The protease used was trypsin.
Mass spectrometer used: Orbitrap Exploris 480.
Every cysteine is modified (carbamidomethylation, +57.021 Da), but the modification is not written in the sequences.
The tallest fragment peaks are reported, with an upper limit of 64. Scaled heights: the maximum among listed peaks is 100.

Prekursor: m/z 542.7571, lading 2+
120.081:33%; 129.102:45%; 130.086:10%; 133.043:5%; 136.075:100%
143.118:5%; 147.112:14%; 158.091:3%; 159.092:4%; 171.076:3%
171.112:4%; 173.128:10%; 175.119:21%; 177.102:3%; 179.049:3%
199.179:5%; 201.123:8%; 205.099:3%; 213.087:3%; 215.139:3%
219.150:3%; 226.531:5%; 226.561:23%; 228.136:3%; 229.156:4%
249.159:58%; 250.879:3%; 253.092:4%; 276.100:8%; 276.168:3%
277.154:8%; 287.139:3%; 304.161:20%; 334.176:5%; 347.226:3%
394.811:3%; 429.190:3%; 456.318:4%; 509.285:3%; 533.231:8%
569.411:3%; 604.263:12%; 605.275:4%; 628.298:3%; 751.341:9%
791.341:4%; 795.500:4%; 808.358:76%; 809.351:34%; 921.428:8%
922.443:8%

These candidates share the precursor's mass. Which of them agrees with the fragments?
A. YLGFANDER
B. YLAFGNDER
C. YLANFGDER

YLGFANDER, candidate A. The counts of b and y ions that match are 8 for A, 6 for B and 5 for C.

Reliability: 0.99
Annotated peaks:
  120.081 imm. F
  136.075 imm. Y
  143.118 internal LG-CO
  158.091 y1-NH3
  171.112 internal LG
  175.119 y1
  177.102 internal GF-CO
  205.099 internal GF
  249.159 a2
  277.154 b2
  304.161 y2
  334.176 b3
  533.231 y4
  604.263 y5
  751.341 y6
  808.358 y7